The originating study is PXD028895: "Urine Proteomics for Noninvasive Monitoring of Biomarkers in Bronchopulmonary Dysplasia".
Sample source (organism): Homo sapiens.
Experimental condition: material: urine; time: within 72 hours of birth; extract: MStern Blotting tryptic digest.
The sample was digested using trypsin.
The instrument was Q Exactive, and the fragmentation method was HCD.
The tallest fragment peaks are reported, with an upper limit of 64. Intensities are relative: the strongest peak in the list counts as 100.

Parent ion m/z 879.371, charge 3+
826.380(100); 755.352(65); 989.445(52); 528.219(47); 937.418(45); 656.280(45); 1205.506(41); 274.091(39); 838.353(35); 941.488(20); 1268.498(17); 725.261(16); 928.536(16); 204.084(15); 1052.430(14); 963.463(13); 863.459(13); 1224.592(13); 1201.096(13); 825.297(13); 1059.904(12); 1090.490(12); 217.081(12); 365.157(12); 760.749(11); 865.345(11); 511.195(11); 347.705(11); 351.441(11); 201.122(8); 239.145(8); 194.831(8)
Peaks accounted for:
ion	m/z
internal-DT	217.081
y3	365.157
y4-NH3	511.195
y4	528.219
y5	656.280
b6	725.261
y6	755.352
y7	826.380
b7	838.353
b8	937.418
y8	989.445
b9	1052.430
y9	1090.490
y10	1205.506
b11	1268.498
Suggested sequence: GNDDHWIVDTDYDTYAVQYSCR
Match confidence: 99%
Share of listed intensity explained: 69%
Cleavages seen: 13 of 21
Order not shown by the fragments: G1-W6, T10-D11, S20-R22